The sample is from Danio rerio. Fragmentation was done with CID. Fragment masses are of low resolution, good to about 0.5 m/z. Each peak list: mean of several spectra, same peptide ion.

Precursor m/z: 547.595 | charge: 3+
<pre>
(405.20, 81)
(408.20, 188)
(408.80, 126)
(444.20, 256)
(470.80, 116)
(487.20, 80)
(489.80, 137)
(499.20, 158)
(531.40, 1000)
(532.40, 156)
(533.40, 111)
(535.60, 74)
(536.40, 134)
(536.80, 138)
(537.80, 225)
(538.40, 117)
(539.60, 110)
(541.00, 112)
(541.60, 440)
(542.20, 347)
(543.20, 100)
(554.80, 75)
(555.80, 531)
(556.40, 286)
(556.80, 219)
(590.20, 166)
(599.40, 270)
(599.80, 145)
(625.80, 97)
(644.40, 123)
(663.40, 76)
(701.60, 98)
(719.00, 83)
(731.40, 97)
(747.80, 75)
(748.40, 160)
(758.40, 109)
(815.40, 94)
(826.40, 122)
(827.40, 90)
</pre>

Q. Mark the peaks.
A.
444.20	y4
531.40	y5 +S
644.40	y6 +L
701.60	y7 +G
758.40	y8 +G
815.40	y9 +G
408.20	y9++
489.80	y10++ +Y
663.40	b6
826.40	b7 +Y
470.80	b9++ +GG
555.80	b11++ +GL
599.40	b12++ +S
747.80	b15++ +PAE
541.60	p-H2O+++
532.40	y5 isotope

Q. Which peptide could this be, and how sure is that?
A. GHSFSFYGGGLSPAEK
Certainty: 0.99
Runners-up: none

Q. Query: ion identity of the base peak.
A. The signal at m/z 531.40 is annotated y5: the last 5 residues (SPAEK), charge 1+.

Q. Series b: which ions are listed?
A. b6, b7, b9, b11, b12 and b15.

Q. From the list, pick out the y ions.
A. y4, y5, y6, y7, y8, y9 and y10.

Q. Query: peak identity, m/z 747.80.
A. The identity of the m/z 747.80 peak is b15++: the first 15 residues (GHSFSFYGGGLSPAE), charge 2+.